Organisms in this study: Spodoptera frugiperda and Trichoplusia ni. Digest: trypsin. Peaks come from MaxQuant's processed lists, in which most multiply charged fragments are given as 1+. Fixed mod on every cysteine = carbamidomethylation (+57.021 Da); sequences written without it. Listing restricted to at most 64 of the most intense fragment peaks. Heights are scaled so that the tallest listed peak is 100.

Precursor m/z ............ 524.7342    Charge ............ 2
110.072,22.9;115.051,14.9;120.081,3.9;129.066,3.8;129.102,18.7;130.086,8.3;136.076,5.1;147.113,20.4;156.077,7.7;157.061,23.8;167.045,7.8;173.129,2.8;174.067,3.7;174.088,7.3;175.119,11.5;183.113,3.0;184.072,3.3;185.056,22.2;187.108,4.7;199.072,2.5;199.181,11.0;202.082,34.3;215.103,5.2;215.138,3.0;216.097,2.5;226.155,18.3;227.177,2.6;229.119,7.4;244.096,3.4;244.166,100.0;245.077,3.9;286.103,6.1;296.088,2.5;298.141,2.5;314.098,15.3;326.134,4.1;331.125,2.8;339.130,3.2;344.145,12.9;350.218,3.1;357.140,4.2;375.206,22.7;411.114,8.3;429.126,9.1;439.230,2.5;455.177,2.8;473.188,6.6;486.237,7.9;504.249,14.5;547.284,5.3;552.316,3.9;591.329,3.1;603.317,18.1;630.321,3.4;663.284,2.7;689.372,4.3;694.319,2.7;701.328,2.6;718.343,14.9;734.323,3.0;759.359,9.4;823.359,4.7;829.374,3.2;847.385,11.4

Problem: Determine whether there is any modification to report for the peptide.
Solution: Nope.

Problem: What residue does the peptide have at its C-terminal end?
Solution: Lysine [K].

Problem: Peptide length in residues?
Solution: 9 residues in total.

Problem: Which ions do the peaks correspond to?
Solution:
mz,ion
147.113,y1 +K
244.166,y2 +P
375.206,y3 +M
504.249,y4 +E
603.317,y5 +V
718.343,y6 +D
847.385,y7 +E
202.082,b2 +SN
331.125,b3 +E
129.102,y1-H2O
130.086,y1-NH3
226.155,y2-H2O
486.237,y4-H2O
829.374,y7-H2O
184.072,b2-H2O
185.056,b2-NH3
314.098,b3-NH3
429.126,b4-NH3
174.088,a2
187.108,internal DV-CO
215.103,internal DV
229.119,internal VE
245.077,internal ED
326.134,internal EDV-H2O
344.145,internal EDV
473.188,internal EDVE

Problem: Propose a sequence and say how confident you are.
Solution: SNEDVEMPK (0.99)

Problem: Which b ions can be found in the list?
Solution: b2 and b3.

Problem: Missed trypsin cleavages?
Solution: There are none.